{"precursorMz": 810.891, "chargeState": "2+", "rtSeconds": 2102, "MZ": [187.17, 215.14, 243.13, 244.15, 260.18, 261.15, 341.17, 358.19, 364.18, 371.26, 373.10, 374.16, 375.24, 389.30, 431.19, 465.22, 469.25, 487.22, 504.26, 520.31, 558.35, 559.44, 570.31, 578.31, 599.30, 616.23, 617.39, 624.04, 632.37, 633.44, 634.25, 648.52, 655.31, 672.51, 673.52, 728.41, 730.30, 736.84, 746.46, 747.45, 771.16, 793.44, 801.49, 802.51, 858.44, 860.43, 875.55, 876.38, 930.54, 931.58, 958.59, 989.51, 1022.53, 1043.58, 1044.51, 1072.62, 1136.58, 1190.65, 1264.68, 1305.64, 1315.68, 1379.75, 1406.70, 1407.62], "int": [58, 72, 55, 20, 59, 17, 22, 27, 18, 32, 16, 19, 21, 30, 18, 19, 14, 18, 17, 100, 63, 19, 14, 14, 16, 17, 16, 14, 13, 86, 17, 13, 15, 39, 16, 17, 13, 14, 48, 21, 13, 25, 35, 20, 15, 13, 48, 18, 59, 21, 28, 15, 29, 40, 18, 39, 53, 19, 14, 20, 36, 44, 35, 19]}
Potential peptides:
1. TLTDFLEENPQDAK	0.99
Mods: none
Formula: C70H109N17O27
Backbone bonds with an ion: 8 of 13
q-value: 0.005
Order not fixed by the main ion series: T1-L2, P10-K14
Marked peaks: 187.17 -> a2+ | 215.14 -> b2+ | 431.19 -> b4+ | 558.35 -> y5+ | 559.44 -> y5+ M+1 | 578.31 -> b5+ | 655.31 -> y6-NH3+ | 672.51 -> y6+ | 801.49 -> y7+ | 930.54 -> y8+ | 1043.58 -> y9+ | 1044.51 -> y9+ M+1 | 1190.65 -> y10+ | 1305.64 -> y11+ | 1406.70 -> y12+ | 1407.62 -> y12+ M+1

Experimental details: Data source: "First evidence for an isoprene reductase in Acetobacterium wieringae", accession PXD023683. Conditions of this sample: organism: enrichment culture (Acetobacterium wieringae and Comamonas sp.); material: cells; medium: H2/bicarbonate minimal medium; treatment: no isoprene; time: 10 days. Enzyme: trypsin. Setup: Orbitrap Fusion Lumos, HCD. MS2 resolution: low (0.5 m/z tolerance).